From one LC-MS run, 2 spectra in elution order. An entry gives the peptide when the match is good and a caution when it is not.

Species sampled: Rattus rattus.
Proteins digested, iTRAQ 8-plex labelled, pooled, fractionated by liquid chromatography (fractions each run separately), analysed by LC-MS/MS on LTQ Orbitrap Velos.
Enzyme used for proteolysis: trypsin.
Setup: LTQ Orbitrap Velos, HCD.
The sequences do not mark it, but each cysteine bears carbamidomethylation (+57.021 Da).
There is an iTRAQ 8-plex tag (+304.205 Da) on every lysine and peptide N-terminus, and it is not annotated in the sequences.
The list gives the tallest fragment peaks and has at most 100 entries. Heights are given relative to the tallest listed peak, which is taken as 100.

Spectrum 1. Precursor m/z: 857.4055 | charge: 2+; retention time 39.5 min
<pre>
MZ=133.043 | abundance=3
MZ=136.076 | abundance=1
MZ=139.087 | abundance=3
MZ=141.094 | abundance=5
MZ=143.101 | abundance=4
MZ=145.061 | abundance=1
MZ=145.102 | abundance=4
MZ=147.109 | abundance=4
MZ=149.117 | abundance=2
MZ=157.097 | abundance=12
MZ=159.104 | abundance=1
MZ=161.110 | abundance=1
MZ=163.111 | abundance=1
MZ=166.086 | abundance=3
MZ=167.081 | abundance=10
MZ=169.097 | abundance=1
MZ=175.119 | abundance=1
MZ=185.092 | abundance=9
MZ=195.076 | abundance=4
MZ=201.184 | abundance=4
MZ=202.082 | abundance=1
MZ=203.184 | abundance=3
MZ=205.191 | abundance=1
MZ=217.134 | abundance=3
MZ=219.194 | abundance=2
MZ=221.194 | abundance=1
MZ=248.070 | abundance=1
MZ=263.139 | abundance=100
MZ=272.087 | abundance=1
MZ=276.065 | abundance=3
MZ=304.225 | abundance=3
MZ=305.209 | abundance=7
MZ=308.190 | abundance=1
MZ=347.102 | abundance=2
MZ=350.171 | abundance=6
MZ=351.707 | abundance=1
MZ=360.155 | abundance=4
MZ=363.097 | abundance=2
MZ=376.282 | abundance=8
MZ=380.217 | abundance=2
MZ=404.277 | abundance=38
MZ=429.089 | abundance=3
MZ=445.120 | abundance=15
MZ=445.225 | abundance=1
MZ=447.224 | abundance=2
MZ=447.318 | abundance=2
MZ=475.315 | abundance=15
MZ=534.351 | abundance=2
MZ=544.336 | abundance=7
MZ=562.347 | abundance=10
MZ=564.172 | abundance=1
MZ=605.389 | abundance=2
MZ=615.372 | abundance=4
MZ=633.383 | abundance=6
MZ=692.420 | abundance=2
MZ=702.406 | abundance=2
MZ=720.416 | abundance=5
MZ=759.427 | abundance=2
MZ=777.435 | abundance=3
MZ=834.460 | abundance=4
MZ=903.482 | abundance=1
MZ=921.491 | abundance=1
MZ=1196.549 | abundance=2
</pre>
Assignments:
  166.086 y1 +F
  263.139 y2 +P
  350.171 y3 +S
  447.224 y4 +P
  404.277 b1 +V
  475.315 b2 +A
  562.347 b3 +S
  633.383 b4 +A
  720.416 b5 +S
  777.435 b6 +G
  834.460 b7 +G
  921.491 b8 +S
  1196.549 b10 +CD
  544.336 b3-18
  615.372 b4-18
  702.406 b5-18
  759.427 b6-18
  903.482 b8-18
  376.282 a1
  447.318 a2
  534.351 a3
  605.389 a4
  692.420 a5
  145.061 internal-SG
  157.097 internal-PS-28
  167.081 internal-PS-18
  169.097 internal-AP
  185.092 internal-PS
  202.082 internal-SGG
  248.070 internal-SC
  276.065 internal-CD
  347.102 internal-CDA
  363.097 internal-SCD
  133.043 imm C(cam)
  305.209 whole tag
Candidate: VASASGGSCDAPSPF
Probability: 99%

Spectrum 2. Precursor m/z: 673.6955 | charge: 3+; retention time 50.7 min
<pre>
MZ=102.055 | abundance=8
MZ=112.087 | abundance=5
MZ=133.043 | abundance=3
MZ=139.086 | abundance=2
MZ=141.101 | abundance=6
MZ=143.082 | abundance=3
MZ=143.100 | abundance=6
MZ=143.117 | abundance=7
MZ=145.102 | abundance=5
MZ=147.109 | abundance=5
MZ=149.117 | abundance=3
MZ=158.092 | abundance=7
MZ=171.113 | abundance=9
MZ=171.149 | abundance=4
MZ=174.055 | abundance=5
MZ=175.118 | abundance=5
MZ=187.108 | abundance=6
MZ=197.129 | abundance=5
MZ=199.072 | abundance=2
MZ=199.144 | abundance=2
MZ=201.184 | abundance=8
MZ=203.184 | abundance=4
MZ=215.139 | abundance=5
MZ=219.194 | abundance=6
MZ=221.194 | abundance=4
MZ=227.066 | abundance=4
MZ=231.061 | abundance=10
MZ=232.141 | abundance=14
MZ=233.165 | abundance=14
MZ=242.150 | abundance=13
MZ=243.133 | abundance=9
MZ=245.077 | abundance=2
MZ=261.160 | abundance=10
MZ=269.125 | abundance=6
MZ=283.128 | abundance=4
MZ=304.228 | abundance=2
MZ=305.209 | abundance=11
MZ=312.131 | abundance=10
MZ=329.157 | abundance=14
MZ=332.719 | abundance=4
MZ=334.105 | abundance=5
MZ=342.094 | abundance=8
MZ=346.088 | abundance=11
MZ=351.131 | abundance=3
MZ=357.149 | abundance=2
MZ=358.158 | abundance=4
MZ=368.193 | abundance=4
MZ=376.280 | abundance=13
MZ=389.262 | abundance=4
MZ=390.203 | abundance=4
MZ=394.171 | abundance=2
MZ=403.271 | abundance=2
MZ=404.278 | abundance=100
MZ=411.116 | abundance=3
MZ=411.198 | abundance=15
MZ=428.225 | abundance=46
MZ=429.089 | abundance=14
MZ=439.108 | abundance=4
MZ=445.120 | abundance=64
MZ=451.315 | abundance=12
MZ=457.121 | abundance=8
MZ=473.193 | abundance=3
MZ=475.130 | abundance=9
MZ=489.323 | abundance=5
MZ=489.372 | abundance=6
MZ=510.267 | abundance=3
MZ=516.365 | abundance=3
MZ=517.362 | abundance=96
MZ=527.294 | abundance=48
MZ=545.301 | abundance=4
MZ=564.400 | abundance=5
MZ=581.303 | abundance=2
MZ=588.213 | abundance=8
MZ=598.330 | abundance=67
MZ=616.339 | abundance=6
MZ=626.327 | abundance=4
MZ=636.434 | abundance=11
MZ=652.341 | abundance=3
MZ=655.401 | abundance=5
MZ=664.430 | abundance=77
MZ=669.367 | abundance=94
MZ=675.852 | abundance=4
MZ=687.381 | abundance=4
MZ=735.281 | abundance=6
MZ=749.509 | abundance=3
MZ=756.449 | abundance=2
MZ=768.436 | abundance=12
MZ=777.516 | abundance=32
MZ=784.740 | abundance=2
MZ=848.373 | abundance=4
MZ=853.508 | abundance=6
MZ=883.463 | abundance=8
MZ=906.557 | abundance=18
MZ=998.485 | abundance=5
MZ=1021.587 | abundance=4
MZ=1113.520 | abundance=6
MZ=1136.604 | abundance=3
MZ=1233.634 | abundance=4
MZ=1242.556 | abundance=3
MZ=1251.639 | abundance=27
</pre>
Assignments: no assignments
Candidate: unassigned